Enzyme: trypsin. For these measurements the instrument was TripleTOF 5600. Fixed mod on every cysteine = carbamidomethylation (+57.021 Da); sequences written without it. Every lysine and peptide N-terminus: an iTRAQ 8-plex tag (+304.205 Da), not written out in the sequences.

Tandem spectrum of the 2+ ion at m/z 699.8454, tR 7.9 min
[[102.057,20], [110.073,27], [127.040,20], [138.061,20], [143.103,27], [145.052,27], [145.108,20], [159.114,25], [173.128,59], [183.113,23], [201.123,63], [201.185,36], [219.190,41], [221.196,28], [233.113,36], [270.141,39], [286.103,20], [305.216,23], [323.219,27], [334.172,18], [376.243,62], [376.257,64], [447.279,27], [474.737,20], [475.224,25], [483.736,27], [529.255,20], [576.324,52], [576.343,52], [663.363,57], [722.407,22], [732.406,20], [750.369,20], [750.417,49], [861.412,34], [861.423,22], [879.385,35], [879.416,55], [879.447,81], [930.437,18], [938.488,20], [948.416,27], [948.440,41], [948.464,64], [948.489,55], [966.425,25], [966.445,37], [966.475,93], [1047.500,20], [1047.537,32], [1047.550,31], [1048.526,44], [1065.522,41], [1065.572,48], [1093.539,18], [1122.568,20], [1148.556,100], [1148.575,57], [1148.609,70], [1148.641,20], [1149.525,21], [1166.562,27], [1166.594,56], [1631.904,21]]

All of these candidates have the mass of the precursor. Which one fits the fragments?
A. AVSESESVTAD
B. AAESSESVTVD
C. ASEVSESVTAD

B = AAESSESVTVD. Matched b and y ions stand at 1 for A, 9 for B and 1 for C.

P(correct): 0.99
Fragment annotation: 102.057 imm E, 233.113 y2+, 376.243 b1+, 447.279 b2+, 576.324 b3+, 663.363 b4+, 861.423 b6-H2O+, 879.447 b6+, 948.464 b7-H2O+, 966.475 b7+, 1047.537 b8-H2O+, 1065.522 b8+, 1148.575 b9-H2O+, 1166.594 b9+